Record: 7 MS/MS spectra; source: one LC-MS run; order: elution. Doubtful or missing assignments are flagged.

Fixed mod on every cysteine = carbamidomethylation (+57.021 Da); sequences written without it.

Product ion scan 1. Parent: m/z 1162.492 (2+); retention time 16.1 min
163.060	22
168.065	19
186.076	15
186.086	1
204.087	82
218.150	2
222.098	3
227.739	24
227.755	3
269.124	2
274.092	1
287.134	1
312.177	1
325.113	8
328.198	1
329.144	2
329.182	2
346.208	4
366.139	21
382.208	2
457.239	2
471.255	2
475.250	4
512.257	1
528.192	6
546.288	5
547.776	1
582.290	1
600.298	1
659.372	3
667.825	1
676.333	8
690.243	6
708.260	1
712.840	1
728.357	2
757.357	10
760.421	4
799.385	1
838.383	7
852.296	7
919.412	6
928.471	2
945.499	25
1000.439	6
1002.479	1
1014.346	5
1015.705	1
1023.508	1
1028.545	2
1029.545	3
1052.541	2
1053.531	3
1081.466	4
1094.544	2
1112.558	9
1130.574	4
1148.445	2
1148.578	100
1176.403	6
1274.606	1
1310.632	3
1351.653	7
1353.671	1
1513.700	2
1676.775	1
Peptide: TEEQNSNTEFGSQDSRDSHR
Match confidence: 60%
Neutral mass: 2322.969 Da
Identified fragments:
| m/z | ion |
|---|---|
| 312.18 | y2 |
| 757.36 | y6 |
| 1000.44 | y8 |

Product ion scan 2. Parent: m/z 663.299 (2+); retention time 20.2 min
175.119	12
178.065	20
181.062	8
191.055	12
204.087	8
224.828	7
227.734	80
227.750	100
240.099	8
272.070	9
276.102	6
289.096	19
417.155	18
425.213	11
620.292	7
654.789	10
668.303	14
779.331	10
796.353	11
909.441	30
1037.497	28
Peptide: CQQLQQDYSR
Match confidence: 99%
Neutral mass: 1324.583 Da; Residues the ladder does not order: C1-Q2, Q6-D7, Y8-S9
Identified fragments:
| m/z | ion |
|---|---|
| 175.12 | y1 |
| 425.21 | y3 |
| 668.30 | y5 |
| 796.35 | y6 |
| 909.44 | y7 |
| 1037.50 | y8 |
| 289.10 | b2 |
| 417.16 | b3 |
| 779.33 | y6-NH3 |
| 272.07 | b2-NH3 |
| 654.79 | precursor-NH3^2 |

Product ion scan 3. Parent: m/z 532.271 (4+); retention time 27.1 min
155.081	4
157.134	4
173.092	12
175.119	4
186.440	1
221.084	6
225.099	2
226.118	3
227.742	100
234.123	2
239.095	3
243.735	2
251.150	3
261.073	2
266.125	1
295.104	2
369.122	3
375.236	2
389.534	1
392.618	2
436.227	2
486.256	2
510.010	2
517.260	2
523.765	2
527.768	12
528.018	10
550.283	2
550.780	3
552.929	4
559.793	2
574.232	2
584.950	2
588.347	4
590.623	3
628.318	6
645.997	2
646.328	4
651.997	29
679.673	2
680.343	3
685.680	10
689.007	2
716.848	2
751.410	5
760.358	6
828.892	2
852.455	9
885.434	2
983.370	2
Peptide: ATALLHSAEDQHTYNVTVR
Match confidence: 99%
Neutral mass: 2125.055 Da; Residues the ladder does not order: A8-H12, N15-V16, T17-V18
Identified fragments:
| m/z | ion |
|---|---|
| 175.12 | y1 |
| 375.24 | y3 |
| 588.35 | y5 |
| 751.41 | y6 |
| 852.46 | y7 |
| 716.85 | y12^2 |
| 760.36 | y13^2 |
| 828.89 | y14^2 |
| 552.93 | y14^3 |
| 885.43 | y15^2 |
| 590.62 | y15^3 |
| 628.32 | y16^3 |
| 652.00 | y17^3 |
| 685.68 | y18^3 |
| 173.09 | b2 |
| 486.26 | y8-H2O^2 |
| 550.28 | y9-H2O^2 |
| 550.78 | y9-NH3^2 |
| 155.08 | b2-H2O |
| 226.12 | b3-H2O |
| 527.77 | precursor-H2O^4 |
| 528.02 | precursor-NH3^4 |
| 225.10 | int HS |
| 251.15 | int LH |
| 266.13 | int QH |

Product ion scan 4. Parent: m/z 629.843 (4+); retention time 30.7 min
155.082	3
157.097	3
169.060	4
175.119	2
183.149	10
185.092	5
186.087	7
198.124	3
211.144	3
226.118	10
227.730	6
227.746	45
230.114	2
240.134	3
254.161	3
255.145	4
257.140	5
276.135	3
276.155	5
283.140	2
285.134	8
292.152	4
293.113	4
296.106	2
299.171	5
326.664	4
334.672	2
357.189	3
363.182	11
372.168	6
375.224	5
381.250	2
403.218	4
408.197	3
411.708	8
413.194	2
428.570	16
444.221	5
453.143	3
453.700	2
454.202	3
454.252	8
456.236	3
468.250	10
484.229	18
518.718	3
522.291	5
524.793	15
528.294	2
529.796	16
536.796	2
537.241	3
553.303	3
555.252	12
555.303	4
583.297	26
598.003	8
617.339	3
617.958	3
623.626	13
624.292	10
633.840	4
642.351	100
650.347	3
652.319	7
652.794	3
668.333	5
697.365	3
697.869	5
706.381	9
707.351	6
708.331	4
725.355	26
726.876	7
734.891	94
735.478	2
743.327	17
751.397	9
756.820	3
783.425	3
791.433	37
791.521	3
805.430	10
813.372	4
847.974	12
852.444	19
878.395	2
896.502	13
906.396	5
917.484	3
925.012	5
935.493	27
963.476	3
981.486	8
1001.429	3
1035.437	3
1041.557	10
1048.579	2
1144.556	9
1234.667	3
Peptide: SPGQGQLGPLLGQPQPRPPPQGGPR
Match confidence: 90%
Lower-ranked matches: PSGQGQLGPLLGQPQPRPPPQGGPR (5%)
These differ by one swap of neighbours.
Neutral mass: 2515.343 Da; Residues the ladder does not order: S1-P2, G3-Q6, P14-Q15, P16-R17, P18-P24
Identified fragments, assuming the first:
| m/z | ion |
|---|---|
| 175.12 | y1 |
| 805.43 | y8 |
| 403.22 | y8^2 |
| 529.80 | y10^2 |
| 642.35 | y12^2 |
| 428.57 | y12^3 |
| 706.38 | y13^2 |
| 734.89 | y14^2 |
| 791.43 | y15^2 |
| 847.97 | y16^2 |
| 896.50 | y17^2 |
| 598.00 | y17^3 |
| 925.01 | y18^2 |
| 185.09 | b2 |
| 555.25 | b6 |
| 668.33 | b7 |
| 725.36 | b8 |
| 935.49 | b10 |
| 1048.58 | b11 |
| 254.16 | y2-H2O |
| 255.15 | y2-NH3 |
| 1041.56 | y10-NH3 |
| 633.84 | y12-NH3^2 |
| 697.87 | y13-NH3^2 |
| 537.24 | b6-H2O |
| 707.35 | b8-H2O |
| 708.33 | b8-NH3 |
| 917.48 | b10-H2O |
| 157.10 | a2 |
| 697.37 | a8 |
| 155.08 | int PG |
| 183.15 | int PL-CO |
| 186.09 | int GQ |
| 198.12 | int QP-CO |
| 211.14 | int PL |
| 226.12 | int QP |
| 283.14 | int PGQ |
| 299.17 | int GQL |
| 381.25 | int LGPL |
Another precursor seems to contribute: HFAGAVCYETTQFVEK, 3+, precursor 629.63. Ions: y2 276.16, b2 285.13, y3 375.22, b4 413.19, b5 484.23, y4 522.29, b6 583.30, y5 650.35, b7 743.33, y6 751.40, y7 852.44, b8 906.40, y8 981.49, b9 1035.44, y9 1144.56

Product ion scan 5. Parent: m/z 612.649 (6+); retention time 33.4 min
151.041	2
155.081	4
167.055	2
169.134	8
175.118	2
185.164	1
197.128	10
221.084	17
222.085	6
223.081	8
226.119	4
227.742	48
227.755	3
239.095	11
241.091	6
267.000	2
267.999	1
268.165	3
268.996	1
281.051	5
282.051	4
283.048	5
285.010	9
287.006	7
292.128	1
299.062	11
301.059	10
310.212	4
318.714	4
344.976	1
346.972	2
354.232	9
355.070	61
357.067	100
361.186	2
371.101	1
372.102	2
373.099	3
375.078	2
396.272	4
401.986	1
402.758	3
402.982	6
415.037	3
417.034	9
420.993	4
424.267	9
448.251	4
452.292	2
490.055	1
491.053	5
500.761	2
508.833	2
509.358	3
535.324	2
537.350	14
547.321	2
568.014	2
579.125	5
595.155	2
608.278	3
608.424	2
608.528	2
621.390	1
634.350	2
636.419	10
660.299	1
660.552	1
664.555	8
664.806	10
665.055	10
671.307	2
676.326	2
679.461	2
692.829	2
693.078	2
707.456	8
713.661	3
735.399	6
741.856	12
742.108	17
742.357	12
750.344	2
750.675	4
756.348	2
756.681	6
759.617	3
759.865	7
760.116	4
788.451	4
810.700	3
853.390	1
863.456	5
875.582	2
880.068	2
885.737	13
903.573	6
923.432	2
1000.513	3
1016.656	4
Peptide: RPGIIVAPVLPGAYQQSHSQGYGYMHQTSVSSVR
Match confidence: 99%
Neutral mass: 3669.850 Da; Residues the ladder does not order: R1-I4, G12-A13, Q16-Y22, G23-M25, S31-V33
Identified fragments:
| m/z | ion |
|---|---|
| 175.12 | y1 |
| 448.25 | y4 |
| 547.32 | y5 |
| 634.35 | y6 |
| 735.40 | y7 |
| 863.46 | y8 |
| 1000.51 | y9 |
| 500.76 | y9^2 |
| 676.33 | y12^2 |
| 713.66 | y19^3 |
| 756.35 | y20^3 |
| 810.70 | y21^3 |
| 853.39 | y23^3 |
| 885.74 | y24^3 |
| 923.43 | y25^3 |
| 424.27 | b4 |
| 537.35 | b5 |
| 636.42 | b6 |
| 318.71 | b6^2 |
| 707.46 | b7 |
| 354.23 | b7^2 |
| 402.76 | b8^2 |
| 903.57 | b9 |
| 452.29 | b9^2 |
| 1016.66 | b10 |
| 508.83 | b10^2 |
| 621.39 | b13^2 |
| 396.27 | a4 |
| 509.36 | a5 |
| 608.42 | a6 |
| 679.46 | a7 |
| 875.58 | a9 |
| 756.68 | y20^3 isotope |

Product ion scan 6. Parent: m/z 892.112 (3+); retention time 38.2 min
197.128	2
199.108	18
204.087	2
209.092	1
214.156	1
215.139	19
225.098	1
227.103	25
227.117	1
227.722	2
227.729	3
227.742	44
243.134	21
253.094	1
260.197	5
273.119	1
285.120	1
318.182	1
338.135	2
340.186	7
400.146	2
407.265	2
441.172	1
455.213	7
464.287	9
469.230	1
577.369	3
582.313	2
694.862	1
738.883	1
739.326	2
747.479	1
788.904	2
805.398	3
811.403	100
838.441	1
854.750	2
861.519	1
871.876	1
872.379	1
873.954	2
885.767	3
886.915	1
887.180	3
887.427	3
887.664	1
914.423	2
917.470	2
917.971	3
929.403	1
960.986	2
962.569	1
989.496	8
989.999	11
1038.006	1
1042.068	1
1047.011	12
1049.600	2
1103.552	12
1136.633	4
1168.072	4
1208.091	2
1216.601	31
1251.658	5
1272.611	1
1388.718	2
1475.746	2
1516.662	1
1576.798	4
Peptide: IEPELDGSSAVTSHDSSTNGLIGFIK
Match confidence: 99%
Neutral mass: 2673.314 Da; Residues the ladder does not order: I1-E2, G20-L21, I25-K26
Identified fragments:
| m/z | ion |
|---|---|
| 260.20 | y2 |
| 407.27 | y3 |
| 464.29 | y4 |
| 577.37 | y5 |
| 747.48 | y7 |
| 861.52 | y8 |
| 962.57 | y9 |
| 1049.60 | y10 |
| 1136.63 | y11 |
| 1251.66 | y12 |
| 1388.72 | y13 |
| 694.86 | y13^2 |
| 1475.75 | y14 |
| 1576.80 | y15 |
| 788.90 | y15^2 |
| 838.44 | y16^2 |
| 873.95 | y17^2 |
| 917.47 | y18^2 |
| 960.99 | y19^2 |
| 989.50 | y20^2 |
| 1047.01 | y21^2 |
| 1103.55 | y22^2 |
| 1168.07 | y23^2 |
| 1216.60 | y24^2 |
| 811.40 | y24^3 |
| 243.13 | b2 |
| 340.19 | b3 |
| 469.23 | b4 |
| 582.31 | b5 |
| 1038.01 | y21-H2O^2 |
| 1272.61 | y25-NH3^2 |
| 215.14 | a2 |
| 199.11 | int EP-CO |
| 209.09 | int EP-H2O |
| 225.10 | int SH |
| 227.10 | int EP |
| 253.09 | int HD |
| 273.12 | int TNG |
| 318.18 | int IGF |
| 441.17 | int TSHD |
| 455.21 | int PELD |
| 917.97 | y18^2 isotope |
| 990.00 | y20^2 isotope |

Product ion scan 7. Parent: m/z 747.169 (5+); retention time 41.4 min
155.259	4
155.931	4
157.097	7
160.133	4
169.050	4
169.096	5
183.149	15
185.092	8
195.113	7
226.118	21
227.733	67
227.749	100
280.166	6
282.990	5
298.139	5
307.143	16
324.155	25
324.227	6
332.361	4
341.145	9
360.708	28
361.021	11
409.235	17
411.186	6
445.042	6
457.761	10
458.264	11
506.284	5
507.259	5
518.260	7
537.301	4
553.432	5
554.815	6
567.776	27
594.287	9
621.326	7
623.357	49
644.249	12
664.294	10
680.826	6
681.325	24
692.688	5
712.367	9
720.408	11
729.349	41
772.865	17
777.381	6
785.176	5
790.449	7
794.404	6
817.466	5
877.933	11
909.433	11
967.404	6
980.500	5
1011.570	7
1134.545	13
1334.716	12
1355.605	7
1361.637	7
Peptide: APMPLLPPPPPPEPQSSEDPISPPEPQDLSSSICK
Match confidence: 98%
Neutral mass: 3730.809 Da; Residues the ladder does not order: A1-P2, M3-L6, P11-E13, P14-D19, P20-I21, P24-E25, P26-Q27, S32-I33, C34-K35
Identified fragments:
| m/z | ion |
|---|---|
| 307.14 | y2 |
| 507.26 | y4 |
| 594.29 | y5 |
| 681.33 | y6 |
| 794.40 | y7 |
| 909.43 | y8 |
| 1134.55 | y10 |
| 567.78 | y10^2 |
| 680.83 | y12^2 |
| 729.35 | y13^2 |
| 772.87 | y14^2 |
| 877.93 | y16^2 |
| 169.10 | b2 |
| 623.36 | b6 |
| 720.41 | b7 |
| 817.47 | b8 |
| 1011.57 | b10 |
| 1334.72 | b13 |
| 664.29 | y6-NH3 |
| 777.38 | y7-NH3 |
| 324.16 | int PPE |
| 324.23 | int PLL |
| 341.15 | int PQD |
| 411.19 | int SPPE |
| 518.26 | int PPPPE |
| 621.33 | int PISPPE |
| 644.25 | int PQSSED |

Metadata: Peptides were produced with trypsin as the protease. Fragmented using HCD.